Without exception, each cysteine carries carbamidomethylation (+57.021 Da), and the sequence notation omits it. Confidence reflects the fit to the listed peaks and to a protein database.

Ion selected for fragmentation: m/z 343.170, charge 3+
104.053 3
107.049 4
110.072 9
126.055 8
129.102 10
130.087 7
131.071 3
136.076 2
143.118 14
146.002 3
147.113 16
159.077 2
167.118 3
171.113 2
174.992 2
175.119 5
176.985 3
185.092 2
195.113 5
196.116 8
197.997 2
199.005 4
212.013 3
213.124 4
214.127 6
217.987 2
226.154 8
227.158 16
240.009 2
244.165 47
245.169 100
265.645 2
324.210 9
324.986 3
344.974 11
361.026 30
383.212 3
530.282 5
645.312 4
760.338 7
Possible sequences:
- AVPDDFHAR (prob. 0.90)
Molecular formula: C45H66N14O14
Share of listed intensity explained: 13%
Cleavages seen: 6 of 8
Precursor neutral mass: 1026.488 Da
Ions assigned: immonium H (110.072) | a2 (143.118) | b2 (171.113) | y1 (175.119) | y4 2+ (265.645) | y3 (383.212) | y4 (530.282) | y5 (645.312) | y6 (760.338)

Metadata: Cleavage enzyme: trypsin. Peptides were fragmented with HCD and the spectra were recorded on Q Exactive HF.